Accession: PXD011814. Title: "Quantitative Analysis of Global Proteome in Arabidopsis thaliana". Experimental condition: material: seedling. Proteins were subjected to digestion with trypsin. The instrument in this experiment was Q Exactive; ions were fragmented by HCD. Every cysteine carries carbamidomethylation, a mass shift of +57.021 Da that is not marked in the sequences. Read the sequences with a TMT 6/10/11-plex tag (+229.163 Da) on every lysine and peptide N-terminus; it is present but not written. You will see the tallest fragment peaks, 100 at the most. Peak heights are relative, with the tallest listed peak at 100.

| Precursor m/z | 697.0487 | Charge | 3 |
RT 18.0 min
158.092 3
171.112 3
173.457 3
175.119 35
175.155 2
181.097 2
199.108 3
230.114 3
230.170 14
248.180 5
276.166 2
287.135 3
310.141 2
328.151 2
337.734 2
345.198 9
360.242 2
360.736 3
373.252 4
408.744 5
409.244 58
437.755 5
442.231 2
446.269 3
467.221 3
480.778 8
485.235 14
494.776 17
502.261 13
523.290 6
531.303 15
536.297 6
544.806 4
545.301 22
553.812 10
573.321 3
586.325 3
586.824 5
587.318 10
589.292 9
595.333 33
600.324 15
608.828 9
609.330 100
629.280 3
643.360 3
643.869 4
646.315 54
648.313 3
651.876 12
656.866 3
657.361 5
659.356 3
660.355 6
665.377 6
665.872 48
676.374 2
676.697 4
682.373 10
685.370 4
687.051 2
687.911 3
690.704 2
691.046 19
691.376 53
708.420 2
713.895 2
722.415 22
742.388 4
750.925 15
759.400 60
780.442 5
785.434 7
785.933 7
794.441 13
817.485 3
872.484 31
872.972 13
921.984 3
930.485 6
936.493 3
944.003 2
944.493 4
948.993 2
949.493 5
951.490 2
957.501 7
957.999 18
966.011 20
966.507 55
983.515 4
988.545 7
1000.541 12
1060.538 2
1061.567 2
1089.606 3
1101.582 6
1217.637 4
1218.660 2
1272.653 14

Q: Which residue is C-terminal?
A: Residue: arginine (R).

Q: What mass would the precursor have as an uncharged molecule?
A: From (m/z − 1.00728) × 3 we get 2088.124 Da.

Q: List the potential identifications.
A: {"DKDGNTQILGSPTER": "near certain"}

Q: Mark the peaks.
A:
609.330 → b7²⁺
759.400 → y7
409.244 → b3²⁺
646.315 → y6
691.376 → parent-NH3³⁺
665.872 → b8²⁺
175.119 → y1
872.484 → y8
722.415 → b9²⁺
545.301 → b6²⁺
691.046 → parent-H2O³⁺
494.776 → b5²⁺
750.925 → b10²⁺
600.324 → b7-H2O²⁺
485.235 → y4-NH3
230.170 → cleaved tag
1272.653 → y12
794.441 → b11²⁺
502.261 → y4
872.972 → y14²⁺
1000.541 → y9
345.198 → b1
589.292 → y5
785.933 → b11-NH3²⁺
988.545 → b5
785.434 → b11-H2O²⁺
536.297 → b6-H2O²⁺
1101.582 → y10
437.755 → b4²⁺
657.361 → b8-NH3²⁺
949.493 → b14-NH3²⁺
983.515 → y9-NH3
158.092 → y1-NH3
817.485 → b3
656.866 → b8-H2O²⁺
287.135 → y2-NH3
199.108 → internal-PT
230.114 → internal-TQ
171.112 → internal-LG
310.141 → internal-PTE-H2O
713.895 → b9-NH3²⁺
328.151 → internal-PTE
181.097 → internal-PT-H2O